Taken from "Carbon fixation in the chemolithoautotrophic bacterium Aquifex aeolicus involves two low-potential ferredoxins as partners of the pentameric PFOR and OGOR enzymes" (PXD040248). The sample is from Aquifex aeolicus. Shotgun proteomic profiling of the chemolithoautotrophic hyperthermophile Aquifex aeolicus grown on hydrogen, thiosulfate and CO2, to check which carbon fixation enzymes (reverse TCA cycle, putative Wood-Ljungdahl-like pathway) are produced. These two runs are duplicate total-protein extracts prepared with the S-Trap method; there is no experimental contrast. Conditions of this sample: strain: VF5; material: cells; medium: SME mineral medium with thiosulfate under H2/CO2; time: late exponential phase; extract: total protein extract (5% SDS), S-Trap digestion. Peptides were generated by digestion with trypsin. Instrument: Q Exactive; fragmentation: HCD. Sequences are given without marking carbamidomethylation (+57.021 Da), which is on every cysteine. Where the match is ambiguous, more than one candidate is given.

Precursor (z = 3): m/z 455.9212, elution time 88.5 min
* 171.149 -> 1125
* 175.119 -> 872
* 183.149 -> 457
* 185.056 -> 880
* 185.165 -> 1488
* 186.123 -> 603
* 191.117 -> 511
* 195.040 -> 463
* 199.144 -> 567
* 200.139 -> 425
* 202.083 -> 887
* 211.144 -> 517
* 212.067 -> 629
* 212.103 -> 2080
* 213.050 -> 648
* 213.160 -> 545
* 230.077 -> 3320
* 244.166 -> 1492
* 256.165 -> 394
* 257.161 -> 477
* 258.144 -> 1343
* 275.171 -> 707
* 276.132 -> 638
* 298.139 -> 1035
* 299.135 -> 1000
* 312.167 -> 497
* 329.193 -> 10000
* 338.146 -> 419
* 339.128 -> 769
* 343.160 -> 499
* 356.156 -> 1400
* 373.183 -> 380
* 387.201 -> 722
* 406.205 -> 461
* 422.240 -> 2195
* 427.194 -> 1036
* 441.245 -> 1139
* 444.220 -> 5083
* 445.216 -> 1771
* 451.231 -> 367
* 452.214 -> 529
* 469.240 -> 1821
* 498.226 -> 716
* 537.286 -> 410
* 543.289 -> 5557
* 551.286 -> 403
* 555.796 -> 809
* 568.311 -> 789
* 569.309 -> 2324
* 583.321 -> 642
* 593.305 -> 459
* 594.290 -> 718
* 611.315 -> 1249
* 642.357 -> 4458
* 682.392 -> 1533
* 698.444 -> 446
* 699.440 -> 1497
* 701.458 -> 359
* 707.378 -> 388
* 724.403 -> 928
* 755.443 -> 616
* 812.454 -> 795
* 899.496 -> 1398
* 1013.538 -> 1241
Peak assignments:
m/z 175.12: y1
m/z 329.19: y3
m/z 444.22: y4
m/z 543.29: y5
m/z 642.36: y6
m/z 755.44: y7
m/z 899.50: y9
m/z 1013.54: y10
m/z 555.80: y11++
m/z 256.17: b3
m/z 611.32: b7
m/z 724.40: b8
m/z 312.17: y3-NH3
m/z 427.19: y4-NH3
m/z 441.25: y9-H2O++
m/z 593.31: b7-H2O
m/z 594.29: b7-NH3
m/z 707.38: b8-NH3
m/z 583.32: a7
m/z 171.15: int(VV-CO)
m/z 183.15: int(IP-CO)
m/z 185.17: int(IV-CO)
m/z 199.14: int(VV)
m/z 202.08: int(NS)
m/z 211.14: int(IP)
m/z 212.10: int(PN)
m/z 213.16: int(IV)
m/z 258.14: int(SGI)
m/z 299.14: int(PNS)
m/z 356.16: int(PNSG)
m/z 469.24: int(PNSGI)
m/z 568.31: int(PNSGIV)
Peptide call: AAIPNSGIVVDGPR (confidence 99%)
Modifications: none | Formula: C59H100N18O19 | Calculated mass: 1364.7412 Da | Precursor error: +0.4 ppm | Bonds covered: 9 of 13 | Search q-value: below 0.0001 | From protein: Ferredoxin oxidoreductase alpha subunit (forA2, O67229) | Location: 346-359 | Organism: Aquifex aeolicus | Precursor neutral mass: 1364.742 Da | Order not shown by the fragments: A1-I3, S6-G7, G12-P13